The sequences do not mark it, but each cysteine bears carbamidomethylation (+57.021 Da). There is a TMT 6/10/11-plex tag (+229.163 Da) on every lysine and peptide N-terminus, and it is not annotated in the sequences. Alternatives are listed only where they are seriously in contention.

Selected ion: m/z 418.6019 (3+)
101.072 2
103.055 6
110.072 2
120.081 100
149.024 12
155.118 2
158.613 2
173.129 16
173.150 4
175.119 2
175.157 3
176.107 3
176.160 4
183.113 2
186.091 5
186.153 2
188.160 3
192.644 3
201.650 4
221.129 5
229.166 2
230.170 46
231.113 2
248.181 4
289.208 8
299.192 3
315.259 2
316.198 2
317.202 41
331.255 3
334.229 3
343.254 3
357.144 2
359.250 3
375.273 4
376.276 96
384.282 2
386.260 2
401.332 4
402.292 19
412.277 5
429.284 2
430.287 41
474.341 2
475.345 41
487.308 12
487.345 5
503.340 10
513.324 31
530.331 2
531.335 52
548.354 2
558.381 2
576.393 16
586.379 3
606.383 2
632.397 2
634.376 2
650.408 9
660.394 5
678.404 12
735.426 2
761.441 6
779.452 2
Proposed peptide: SITFTVK
Assignment confidence: very strong, 99%
Formula: C53[13C]8H102N10[15N]2O15
Theoretical neutral mass: 1252.7797 Da
Error: +3.3 ppm
Protein: Titin (Ttn, A2ASS6)
Location: 30227-30233
Assignments:
120.081  immonium F
230.170  intact tag
289.208  a1
317.202  b1
359.250  y1-NH3
376.276  y1
402.292  a2
412.277  b2-H2O
430.287  b2
475.345  y2
503.340  a3
513.324  b3-H2O
531.335  b3
558.381  y3-H2O
576.393  y3
650.408  a4
660.394  b4-H2O
678.404  b4
761.441  b5-H2O
779.452  b5

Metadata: Derived from Mus musculus. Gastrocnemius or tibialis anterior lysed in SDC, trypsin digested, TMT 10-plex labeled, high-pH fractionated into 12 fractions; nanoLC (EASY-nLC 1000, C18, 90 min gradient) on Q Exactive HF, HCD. Sample conditions: material: skeletal muscle. Digestion: trypsin. The peptides were measured on Q Exactive HF.